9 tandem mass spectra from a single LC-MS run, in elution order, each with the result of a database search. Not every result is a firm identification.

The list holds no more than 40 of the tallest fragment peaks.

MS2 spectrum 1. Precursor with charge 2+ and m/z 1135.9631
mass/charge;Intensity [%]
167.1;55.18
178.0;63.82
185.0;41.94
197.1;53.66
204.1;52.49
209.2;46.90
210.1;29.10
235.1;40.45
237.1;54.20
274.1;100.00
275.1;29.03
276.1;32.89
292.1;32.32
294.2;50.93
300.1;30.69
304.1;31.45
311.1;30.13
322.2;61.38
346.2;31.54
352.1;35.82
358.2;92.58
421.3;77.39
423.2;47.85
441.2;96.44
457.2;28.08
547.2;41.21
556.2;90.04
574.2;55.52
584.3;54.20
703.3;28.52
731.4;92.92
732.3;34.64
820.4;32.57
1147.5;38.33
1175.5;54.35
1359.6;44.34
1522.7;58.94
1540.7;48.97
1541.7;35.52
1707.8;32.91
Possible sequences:
  C[Pyro-carbamidomethyl]LTTDEYDGHTTYPSHVYE (35%)
What each peak is: y(2) 311.1 | b(3) 358.2 | b(4)-H2O 441.2 | y(4) 547.2 | b(5)-H2O 556.2 | b(5) 574.2 | b(6) 703.3 | y(6) 731.4 | y(6)+i 732.3 | b(10) 1175.5 | b(13) 1540.7 | b(13)+i 1541.7

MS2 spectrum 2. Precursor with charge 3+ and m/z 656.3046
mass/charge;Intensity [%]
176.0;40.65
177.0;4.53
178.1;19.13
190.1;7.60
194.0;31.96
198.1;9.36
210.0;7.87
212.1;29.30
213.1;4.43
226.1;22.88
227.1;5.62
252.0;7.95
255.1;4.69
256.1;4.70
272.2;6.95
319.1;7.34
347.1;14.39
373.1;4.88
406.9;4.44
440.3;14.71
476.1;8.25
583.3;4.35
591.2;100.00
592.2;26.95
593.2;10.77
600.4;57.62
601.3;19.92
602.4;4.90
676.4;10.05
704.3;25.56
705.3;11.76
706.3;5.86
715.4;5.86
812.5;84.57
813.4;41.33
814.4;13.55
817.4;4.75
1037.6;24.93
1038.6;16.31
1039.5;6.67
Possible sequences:
  [Carbamidomethyl]-C[Carbamidomethyl]EEDLLLPQPDC[Carbamidomethyl]PAPR (65%)
  C[Carbamidomethyl]E[Carbamidomethyl]EDLLLPQPDC[Carbamidomethyl]PAPR (5%)
The site of the modification is ambiguous.
What each peak is (first sequence): a(1) 190.1 | y(2)-NH3 255.1 | y(2) 272.2 | a(2) 319.1 | b(2) 347.1 | y(7)²⁺ 406.9 | y(4) 440.3 | b(3) 476.1 | y(5)-NH3 583.3 | b(4) 591.2 | b(4)+i 592.2 | y(5) 600.4 | y(5)+i 601.3 | b(5) 704.3 | b(5)+i 705.3 | y(6) 715.4 | y(7) 812.5 | y(7)+i 813.4 | b(6) 817.4 | y(9) 1037.6 | y(9)+i 1038.6

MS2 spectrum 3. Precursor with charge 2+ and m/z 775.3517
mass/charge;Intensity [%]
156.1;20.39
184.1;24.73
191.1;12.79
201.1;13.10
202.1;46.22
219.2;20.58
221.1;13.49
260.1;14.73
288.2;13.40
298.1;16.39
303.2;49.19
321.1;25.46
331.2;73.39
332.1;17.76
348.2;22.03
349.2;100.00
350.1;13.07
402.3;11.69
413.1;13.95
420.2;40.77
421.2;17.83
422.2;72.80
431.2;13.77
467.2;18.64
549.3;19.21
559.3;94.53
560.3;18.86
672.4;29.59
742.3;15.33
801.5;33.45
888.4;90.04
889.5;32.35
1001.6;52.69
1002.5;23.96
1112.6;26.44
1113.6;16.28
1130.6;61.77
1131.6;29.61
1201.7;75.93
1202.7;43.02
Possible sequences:
  [Carbamyl]-GTFAELSELHC[Carbamidomethyl]DK (85%)
What each peak is: b(2)-H2O 184.1 | b(2) 202.1 | a(3) 321.1 | b(3)-H2O 331.2 | b(3) 349.2 | b(3)+i 350.1 | b(4)-H2O 402.3 | b(4) 420.2 | y(3) 422.2 | b(5) 549.3 | y(4) 559.3 | y(4)+i 560.3 | y(5) 672.4 | y(6) 801.5 | y(7) 888.4 | y(7)+i 889.5 | y(8) 1001.6 | y(8)+i 1002.5 | y(9)-H2O 1112.6 | y(9) 1130.6 | y(9)+i 1131.6 | y(10) 1201.7 | y(10)+i 1202.7

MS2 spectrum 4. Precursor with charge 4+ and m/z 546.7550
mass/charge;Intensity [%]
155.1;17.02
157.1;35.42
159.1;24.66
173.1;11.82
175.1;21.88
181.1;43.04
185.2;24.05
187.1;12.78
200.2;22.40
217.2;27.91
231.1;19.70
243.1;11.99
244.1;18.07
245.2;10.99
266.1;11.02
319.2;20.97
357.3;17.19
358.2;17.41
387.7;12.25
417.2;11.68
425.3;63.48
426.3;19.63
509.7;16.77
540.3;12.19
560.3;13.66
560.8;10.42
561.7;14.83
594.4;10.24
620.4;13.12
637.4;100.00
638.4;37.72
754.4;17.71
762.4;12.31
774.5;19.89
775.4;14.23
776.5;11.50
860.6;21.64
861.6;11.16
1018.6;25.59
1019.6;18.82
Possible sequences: no peptide assigned

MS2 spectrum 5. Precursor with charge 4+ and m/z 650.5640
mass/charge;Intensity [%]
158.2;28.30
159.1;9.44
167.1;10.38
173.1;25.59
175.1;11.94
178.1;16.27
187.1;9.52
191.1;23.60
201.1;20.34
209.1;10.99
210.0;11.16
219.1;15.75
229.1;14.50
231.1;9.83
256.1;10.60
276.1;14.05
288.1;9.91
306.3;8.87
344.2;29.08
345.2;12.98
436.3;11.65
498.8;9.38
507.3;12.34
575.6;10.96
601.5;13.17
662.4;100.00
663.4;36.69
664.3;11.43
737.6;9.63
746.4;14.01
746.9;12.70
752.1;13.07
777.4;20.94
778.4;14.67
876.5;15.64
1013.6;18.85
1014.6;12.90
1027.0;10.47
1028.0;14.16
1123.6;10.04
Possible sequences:
  GTFANLSELHC[Carbamidomethyl]DKLHVDPENFR (70%)
  GAFASLSELH[Carbamidomethyl]C[Carbamidomethyl]DKLHVDPENFR (10%)
Different peptides fit this precursor.
What each peak is (first sequence): y(1)-NH3 158.2 | y(1) 175.1 | b(3)-H2O 288.1 | b(3) 306.3 | y(3) 436.3 | y(8)²⁺ 507.3 | b(15)³⁺ 575.6 | y(5) 662.4 | y(5)+i 663.4 | b(13)²⁺ 737.6 | y(6) 777.4 | y(7) 876.5 | y(8) 1013.6 | y(8)+i 1014.6

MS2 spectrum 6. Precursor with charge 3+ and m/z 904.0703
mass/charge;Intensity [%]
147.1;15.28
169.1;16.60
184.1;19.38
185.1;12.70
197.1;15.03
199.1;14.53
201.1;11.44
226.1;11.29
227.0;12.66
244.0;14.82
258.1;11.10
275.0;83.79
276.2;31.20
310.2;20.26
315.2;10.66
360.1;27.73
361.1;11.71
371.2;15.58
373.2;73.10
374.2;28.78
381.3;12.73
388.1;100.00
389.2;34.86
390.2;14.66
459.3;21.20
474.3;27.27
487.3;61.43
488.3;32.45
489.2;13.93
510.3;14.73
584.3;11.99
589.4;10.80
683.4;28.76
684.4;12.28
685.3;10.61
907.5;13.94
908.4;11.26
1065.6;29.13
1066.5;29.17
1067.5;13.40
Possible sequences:
  [Carbamidomethyl]-C[Carbamidomethyl]GLVPVLAENYENEGTGC[Carbamidomethyl]TDTPEK (75%)
What each peak is: y(1) 147.1 | y(2)-H2O 258.1 | b(2) 275.0 | y(2) 276.2 | a(3) 360.1 | y(3) 373.2 | b(3) 388.1 | b(3)+i 389.2 | a(4) 459.3 | y(4) 474.3 | b(4) 487.3 | b(5) 584.3 | y(5) 589.4 | b(6) 683.4 | b(6)+i 684.4 | y(8) 907.5 | y(10) 1065.6

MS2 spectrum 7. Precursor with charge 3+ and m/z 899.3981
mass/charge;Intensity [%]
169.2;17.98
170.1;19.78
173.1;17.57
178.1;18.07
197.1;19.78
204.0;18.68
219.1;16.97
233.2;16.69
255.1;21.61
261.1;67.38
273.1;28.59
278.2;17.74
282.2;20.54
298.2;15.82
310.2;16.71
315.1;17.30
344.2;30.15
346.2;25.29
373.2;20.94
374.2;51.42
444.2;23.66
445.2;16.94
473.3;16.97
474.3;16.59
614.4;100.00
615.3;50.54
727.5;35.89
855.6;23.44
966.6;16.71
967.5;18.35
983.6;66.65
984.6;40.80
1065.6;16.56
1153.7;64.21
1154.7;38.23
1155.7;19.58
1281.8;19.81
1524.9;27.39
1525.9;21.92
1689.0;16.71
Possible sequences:
  [Carbamyl]-C[Carbamidomethyl]GLVPVLAENYENEGTGC[Carbamidomethyl]TDTPEK (40%)
What each peak is: b(1) 204.0 | a(2) 233.2 | b(2) 261.1 | a(3) 346.2 | y(3) 373.2 | b(3) 374.2 | b(4) 473.3 | y(10) 1065.6 | b(21)-H2O²⁺ 1153.7 | b(15) 1689.0

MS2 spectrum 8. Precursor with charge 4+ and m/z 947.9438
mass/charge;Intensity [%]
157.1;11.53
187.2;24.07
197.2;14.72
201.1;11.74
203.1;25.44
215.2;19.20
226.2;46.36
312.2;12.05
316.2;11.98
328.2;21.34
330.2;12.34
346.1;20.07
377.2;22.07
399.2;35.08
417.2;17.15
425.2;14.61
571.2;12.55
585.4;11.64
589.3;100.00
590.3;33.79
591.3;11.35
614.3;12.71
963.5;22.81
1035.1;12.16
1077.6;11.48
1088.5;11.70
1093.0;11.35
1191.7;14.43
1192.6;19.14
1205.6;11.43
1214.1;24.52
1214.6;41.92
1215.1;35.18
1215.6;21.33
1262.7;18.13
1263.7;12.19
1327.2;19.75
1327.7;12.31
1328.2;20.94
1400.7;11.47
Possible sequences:
  SDLTLDETYVPKPFDGESFTFHADIC[Carbamidomethyl]TLPDTEK (90%)
What each peak is: b(2) 203.1 | b(3) 316.2 | y(3) 377.2 | b(4)-H2O 399.2 | b(4) 417.2 | y(5)-H2O 571.2 | y(5) 589.3 | y(5)+i 590.3 | y(8) 963.5 | y(10) 1191.7 | y(21)²⁺ 1214.1 | b(32)³⁺ 1215.1 | y(11) 1262.7 | y(11)+i 1263.7

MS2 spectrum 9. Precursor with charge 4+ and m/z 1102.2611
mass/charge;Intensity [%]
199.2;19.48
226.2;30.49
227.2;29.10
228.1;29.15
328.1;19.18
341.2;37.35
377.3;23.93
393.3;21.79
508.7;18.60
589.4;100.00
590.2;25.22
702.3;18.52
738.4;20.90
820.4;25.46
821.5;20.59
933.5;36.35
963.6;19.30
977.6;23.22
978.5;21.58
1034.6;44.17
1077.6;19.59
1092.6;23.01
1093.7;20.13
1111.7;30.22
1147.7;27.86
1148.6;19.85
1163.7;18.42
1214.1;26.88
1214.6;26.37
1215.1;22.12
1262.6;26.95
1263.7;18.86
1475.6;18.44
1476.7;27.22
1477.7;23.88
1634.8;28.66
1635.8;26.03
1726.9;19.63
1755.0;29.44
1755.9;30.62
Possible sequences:
  [Carbamidomethyl]-RPC[Carbamidomethyl]FSDLTLDETYVPKPFDGESFTFHADIC[Carbamidomethyl]TLPDTEK (30%)
  RPC[Carbamidomethyl]FSD[Carbamidomethyl]LTLDETYVPKPFDGESFTFHADIC[Carbamidomethyl]TLPDTEK (5%)
The site of the modification is ambiguous.
What each peak is (first sequence): y(3) 377.3 | y(5) 589.4 | y(5)+i 590.2 | y(6) 702.3 | b(6) 820.4 | b(7) 933.5 | y(8) 963.6 | b(8) or y(18)²⁺ 1034.6 | b(9) 1147.7 | b(9)+i 1148.6 | y(21)²⁺ 1214.1 | b(10) or y(11) 1262.6 | a(14) 1726.9 | b(14) 1755.0 | b(14)+i 1755.9

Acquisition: Proteolysis was carried out with trypsin. Fragmentation was carried out by HCD. Fragments were measured at unit resolution, so match them within 0.5 m/z.